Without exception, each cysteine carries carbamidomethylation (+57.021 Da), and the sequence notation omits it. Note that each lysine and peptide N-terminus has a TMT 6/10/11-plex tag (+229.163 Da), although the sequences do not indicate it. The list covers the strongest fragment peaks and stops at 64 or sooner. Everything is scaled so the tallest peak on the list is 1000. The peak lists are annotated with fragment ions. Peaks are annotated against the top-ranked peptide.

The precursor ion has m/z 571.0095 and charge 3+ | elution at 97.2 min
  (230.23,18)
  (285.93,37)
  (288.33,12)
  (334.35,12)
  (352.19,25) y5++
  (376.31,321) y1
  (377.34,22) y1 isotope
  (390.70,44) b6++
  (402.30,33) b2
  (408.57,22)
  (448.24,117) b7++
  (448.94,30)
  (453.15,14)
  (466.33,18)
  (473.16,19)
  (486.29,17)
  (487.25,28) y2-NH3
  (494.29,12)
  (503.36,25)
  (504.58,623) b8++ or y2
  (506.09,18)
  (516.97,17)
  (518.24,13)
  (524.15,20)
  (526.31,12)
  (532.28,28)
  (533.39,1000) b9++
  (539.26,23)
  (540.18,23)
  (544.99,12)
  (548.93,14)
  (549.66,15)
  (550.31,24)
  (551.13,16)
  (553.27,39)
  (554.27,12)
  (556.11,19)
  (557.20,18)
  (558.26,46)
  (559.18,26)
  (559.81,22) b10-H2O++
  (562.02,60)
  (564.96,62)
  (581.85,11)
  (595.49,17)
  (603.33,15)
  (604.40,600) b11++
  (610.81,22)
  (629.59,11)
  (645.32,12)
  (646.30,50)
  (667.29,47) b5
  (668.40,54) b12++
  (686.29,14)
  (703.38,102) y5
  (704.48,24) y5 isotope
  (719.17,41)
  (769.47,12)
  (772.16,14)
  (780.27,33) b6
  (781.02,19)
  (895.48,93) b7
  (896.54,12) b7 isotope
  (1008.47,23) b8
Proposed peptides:
1) TAPPALDLGAAQK | 0.99
Modified residues: only the fixed ones | Calculated mass: 1710.0082 Da | Precursor mass error: -0.9 ppm | Share of listed intensity explained: 77% | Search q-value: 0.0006 | Source protein: DNA ligase (PAPYR_788, A0ABQ8UXC2) | Residues: 1069-1081 | Precursor neutral mass: 1710.007 Da

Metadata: Sample organism: Paratrimastix pyriformis. Sample conditions: material: cells; tmt channels: differential centrifugation subcellular fractions (LOPIT). The peptides result from digestion with trypsin. How were the spectra acquired? On Orbitrap Fusion, using CID. Expect fragment mass errors of up to 0.5 m/z.